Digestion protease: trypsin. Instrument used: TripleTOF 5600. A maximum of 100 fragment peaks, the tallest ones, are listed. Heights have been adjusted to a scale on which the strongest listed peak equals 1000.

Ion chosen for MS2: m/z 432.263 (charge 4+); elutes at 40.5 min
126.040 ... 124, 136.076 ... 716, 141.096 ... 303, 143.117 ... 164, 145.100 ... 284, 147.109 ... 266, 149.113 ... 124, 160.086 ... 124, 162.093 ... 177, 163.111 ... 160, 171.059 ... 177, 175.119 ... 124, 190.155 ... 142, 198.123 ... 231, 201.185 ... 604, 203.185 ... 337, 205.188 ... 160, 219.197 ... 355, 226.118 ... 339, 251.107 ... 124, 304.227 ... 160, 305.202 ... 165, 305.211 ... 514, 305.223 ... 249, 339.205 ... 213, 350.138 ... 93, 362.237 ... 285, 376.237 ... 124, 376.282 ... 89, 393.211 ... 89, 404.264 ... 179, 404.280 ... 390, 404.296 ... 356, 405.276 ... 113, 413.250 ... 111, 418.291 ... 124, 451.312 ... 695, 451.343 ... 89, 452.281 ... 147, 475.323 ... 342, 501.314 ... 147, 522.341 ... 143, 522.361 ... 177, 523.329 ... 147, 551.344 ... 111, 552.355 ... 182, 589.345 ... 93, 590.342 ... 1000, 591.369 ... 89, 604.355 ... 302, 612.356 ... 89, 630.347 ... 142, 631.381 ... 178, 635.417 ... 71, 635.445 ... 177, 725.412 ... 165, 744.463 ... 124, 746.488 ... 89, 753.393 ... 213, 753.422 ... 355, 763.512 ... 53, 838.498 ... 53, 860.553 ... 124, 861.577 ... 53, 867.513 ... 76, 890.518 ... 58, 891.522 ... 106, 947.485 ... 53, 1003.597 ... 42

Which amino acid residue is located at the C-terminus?
The residue is lysine (K).

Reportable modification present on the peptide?
Yes. To be listed: an iTRAQ 8-plex tag on the N-terminus and an iTRAQ 8-plex tag on K10.

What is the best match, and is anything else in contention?
(itraq8)-VADYIPQLAK(itraq8)
How sure: 99%

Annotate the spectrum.
136.076  Imm-Y
339.205  int. IPQ
350.138  int. ADY
376.282  a1
404.280  b1
451.312  y1
475.323  b2
522.361  y2
590.342  b3
635.445  y3
746.488  y4-NH3
753.422  b4
763.512  y4
860.553  y5

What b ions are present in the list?
b1, b2, b3 and b4.

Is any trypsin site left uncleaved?
Missed cleavages: none.

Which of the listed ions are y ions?
y1, y2, y3, y4 and y5.